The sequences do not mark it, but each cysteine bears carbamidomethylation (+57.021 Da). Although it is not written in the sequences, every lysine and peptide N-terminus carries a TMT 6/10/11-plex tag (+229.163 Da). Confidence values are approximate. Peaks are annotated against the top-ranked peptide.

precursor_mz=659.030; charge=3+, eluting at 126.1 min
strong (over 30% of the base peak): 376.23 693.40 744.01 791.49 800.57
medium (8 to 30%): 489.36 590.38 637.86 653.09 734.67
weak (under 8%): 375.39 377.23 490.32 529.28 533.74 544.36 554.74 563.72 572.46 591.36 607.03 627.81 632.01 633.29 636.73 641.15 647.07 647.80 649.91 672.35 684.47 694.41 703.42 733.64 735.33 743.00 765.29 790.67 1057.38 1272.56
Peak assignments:
376.23,y1
489.36,y2
590.38,y3
703.42,y4
1057.38,b7
529.28,b7++
1272.56,b9
636.73,b9++
693.40,b10++
744.01,b11++
800.57,b12++
572.46,y3-H2O
563.72,b8-H2O++
627.81,b9-H2O++
791.49,b12-H2O++
377.23,y1 isotope
490.32,y2 isotope
591.36,y3 isotope
Leading candidate: YIFSDDSSQLTIK [very strong, 99%]
PTMs: only the fixed ones | Molecular formula: C84[13C]8H145N17[15N]2O28 | Explained intensity: 78% | Backbone bonds with an ion: 5 of 12 | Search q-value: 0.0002 | Precursor neutral mass: 1974.068 Da

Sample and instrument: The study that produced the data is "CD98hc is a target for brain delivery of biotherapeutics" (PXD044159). The sample comes from Homo sapiens. The study engineers an Fc-based transport vehicle binding CD98hc (SLC3A2) to carry antibodies across the blood-brain barrier, and characterises its kinetics and biodistribution in knock-in mice and cynomolgus monkeys. These runs are TMT-multiplexed proteomics of isolated brain vessels (capillaries), likely used to profile membrane transporter targets such as CD98hc at the blood-brain barrier. The runs are two TMT sets, each split into 8 high-pH fractions. Digested with trypsin. Spectra were recorded on Orbitrap Fusion using CID fragmentation. The fragment scans are low resolution (about ±0.5 m/z).